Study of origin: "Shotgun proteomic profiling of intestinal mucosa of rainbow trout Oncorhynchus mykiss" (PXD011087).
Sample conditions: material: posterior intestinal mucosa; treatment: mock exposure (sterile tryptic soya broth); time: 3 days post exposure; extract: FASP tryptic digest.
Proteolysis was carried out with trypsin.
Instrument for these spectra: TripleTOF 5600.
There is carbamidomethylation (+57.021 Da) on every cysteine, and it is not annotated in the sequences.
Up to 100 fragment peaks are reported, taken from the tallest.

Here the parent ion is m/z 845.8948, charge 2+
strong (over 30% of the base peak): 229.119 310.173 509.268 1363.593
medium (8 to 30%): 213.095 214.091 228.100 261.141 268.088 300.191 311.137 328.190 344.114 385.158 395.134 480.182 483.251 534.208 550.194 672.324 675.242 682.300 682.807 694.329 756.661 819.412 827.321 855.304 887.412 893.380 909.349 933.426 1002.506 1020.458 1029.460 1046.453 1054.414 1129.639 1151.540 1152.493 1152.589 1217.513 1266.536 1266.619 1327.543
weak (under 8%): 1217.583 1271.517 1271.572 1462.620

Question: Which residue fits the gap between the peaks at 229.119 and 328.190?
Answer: Delta = 99.071; match: valine (V) (residue mass 99.068).

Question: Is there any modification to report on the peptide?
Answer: Nope.

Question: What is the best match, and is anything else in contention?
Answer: DLVPDMSNFYAQYK
How sure: very high, 99%

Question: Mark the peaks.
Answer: 310.173 y2, 509.268 y4, 672.324 y5, 819.412 y6, 1020.458 y8, 1151.540 y9, 1266.536 y10, 1363.593 y11, 682.300 y11 2+, 229.119 b2, 328.190 b3, 300.191 a3, 311.137 FY internal, 682.807 y11 2+ M+1

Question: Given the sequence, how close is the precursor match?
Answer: m/z (calc) = 845.8927; error = +2.5 ppm.